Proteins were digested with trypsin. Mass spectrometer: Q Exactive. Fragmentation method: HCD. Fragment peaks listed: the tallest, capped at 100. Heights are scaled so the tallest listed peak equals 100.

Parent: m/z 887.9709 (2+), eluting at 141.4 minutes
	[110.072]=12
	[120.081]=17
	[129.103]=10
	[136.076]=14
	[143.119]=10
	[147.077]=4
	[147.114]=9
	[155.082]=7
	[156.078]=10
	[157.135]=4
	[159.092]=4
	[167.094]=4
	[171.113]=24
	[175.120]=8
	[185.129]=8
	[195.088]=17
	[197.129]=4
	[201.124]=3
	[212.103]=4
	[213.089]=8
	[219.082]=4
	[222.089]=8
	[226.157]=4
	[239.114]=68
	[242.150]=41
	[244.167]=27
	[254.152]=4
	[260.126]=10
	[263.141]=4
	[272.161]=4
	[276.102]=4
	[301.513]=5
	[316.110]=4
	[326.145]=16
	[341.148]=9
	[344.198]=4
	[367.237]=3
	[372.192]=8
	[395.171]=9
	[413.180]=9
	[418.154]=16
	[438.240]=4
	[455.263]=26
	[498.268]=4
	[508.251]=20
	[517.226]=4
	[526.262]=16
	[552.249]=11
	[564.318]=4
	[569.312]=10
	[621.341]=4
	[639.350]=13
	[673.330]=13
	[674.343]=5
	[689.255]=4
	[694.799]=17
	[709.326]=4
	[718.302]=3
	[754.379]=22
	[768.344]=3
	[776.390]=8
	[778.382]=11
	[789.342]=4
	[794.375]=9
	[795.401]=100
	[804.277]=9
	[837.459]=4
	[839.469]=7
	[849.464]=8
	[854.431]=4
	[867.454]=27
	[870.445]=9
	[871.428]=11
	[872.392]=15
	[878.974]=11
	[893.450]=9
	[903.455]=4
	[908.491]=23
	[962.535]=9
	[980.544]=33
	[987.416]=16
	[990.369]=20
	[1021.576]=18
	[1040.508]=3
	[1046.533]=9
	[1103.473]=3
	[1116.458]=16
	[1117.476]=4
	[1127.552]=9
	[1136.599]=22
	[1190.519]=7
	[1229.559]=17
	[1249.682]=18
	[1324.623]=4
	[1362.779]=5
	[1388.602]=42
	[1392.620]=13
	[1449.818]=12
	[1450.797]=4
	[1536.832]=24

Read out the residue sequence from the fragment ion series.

The neutral mass of the precursor (m/z 887.9709, 2+) is 1773.927 Da.

Beginning at water plus a proton (19.018), read the y ions from the C-terminus:
y1 147.114: +128.096 = K
y2 244.167: +97.053 = P
y4 455.263: +211.096 = perhaps N + P (order unknown)
y5 569.312: +114.049 = N
y7 795.401: +226.089 = perhaps E + P (order unknown)
y8 908.491: +113.090 = L/I
y9 1021.576: +113.085 = L/I
y10 1136.599: +115.023 = D
y11 1249.682: +113.083 = L/I
y12 1362.779: +113.097 = L/I
y13 1449.818: +87.039 = S
y14 1536.832: +87.014 = S
Taking the last y ion from MH+ leaves 238.10 = perhaps H + T (order unknown)

With a proton (1.007) as the starting point, the b ladder from the N-terminus reads:
b2 239.114: +238.107 = perhaps H + T (order unknown)
b3 326.145: +87.031 = S
b4 413.180: +87.035 = S
b5 526.262: +113.082 = L/I
b6 639.350: +113.088 = L/I
b7 754.379: +115.029 = D
b8 867.454: +113.075 = L/I
b9 980.544: +113.090 = L/I

So far the sequence reads <238.107>SSLLDLL<226.089>N<211.096>PK, with masses in place of the unread parts. L = Leu or Ile.

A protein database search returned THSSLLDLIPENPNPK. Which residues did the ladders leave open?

The gap of 238.107 is TH, calculated 238.107.
The gap of 226.089 is PE, calculated 226.095.
The gap of 211.096 is PN, calculated 211.096.
Total: 1773.926 Da calculated, 1773.927 Da from the precursor.

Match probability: 99%
What each peak is:
110.072 H immonium
129.103 y1-H2O
147.114 y1
201.124 SL internal
212.103 NP internal
226.157 y2-H2O
239.114 b2
244.167 y2
326.145 b3
341.148 PEN internal
395.171 b4-H2O
413.180 b4
438.240 y4-NH3
455.263 y4
498.268 a5
508.251 b5-H2O
526.262 b5
569.312 y5
621.341 b6-H2O
639.350 b6
754.379 b7
778.382 y7-NH3
795.401 y7
837.459 y15²⁺
839.469 a8
849.464 b8-H2O
867.454 b8
878.974 parent-H2O²⁺
908.491 y8
962.535 b9-H2O
980.544 b9
1021.576 y9
1136.599 y10
1249.682 y11
1362.779 y12
1449.818 y13
1536.832 y14